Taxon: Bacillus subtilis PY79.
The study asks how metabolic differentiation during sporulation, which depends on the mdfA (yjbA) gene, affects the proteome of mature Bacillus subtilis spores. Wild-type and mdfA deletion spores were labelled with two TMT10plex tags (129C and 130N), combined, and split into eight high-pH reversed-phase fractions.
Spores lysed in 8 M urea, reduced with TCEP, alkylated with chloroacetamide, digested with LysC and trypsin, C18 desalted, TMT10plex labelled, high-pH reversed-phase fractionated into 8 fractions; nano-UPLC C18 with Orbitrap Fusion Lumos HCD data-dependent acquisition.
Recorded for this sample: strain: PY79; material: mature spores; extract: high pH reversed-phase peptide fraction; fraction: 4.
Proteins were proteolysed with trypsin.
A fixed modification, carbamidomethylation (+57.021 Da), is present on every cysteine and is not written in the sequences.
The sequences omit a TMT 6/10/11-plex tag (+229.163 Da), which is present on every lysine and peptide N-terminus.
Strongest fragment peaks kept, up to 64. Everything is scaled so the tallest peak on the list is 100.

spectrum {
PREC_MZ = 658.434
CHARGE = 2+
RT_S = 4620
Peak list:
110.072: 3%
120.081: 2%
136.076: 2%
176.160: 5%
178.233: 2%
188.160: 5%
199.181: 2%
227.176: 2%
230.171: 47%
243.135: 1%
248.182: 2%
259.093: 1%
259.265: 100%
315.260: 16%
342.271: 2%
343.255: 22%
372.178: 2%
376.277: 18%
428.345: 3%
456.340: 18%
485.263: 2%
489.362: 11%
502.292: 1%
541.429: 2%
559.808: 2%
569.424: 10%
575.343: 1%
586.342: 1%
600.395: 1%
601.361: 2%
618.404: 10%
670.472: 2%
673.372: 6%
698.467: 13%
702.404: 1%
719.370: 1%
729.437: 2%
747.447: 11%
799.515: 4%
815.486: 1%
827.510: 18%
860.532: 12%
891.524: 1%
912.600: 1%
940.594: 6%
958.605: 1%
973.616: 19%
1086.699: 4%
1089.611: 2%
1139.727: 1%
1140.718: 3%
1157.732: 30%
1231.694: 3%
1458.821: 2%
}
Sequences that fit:
  ILLEEIK, 75%
  LILEELK, 25%
Precursor neutral mass: 1314.853 Da
Ions assigned (best match): 230.171 intact tag | 343.255 b1 | 973.616 y6 | 376.277 y1 | 827.510 b5 | 456.340 b2 | 315.260 a1 | 698.467 b4 | 860.532 y5 | 489.362 y2 | 747.447 y4 | 618.404 y3 | 569.424 b3 | 940.594 b6 | 799.515 a5 | 428.345 a2 | 485.263 internal LLEE | 541.429 a3 | 729.437 y4-H2O | 199.181 internal LL-CO | 227.176 internal LL | 670.472 a4 | 372.178 internal LEE | 243.135 internal LE | 600.395 y3-H2O | 259.093 internal EE | 912.600 a6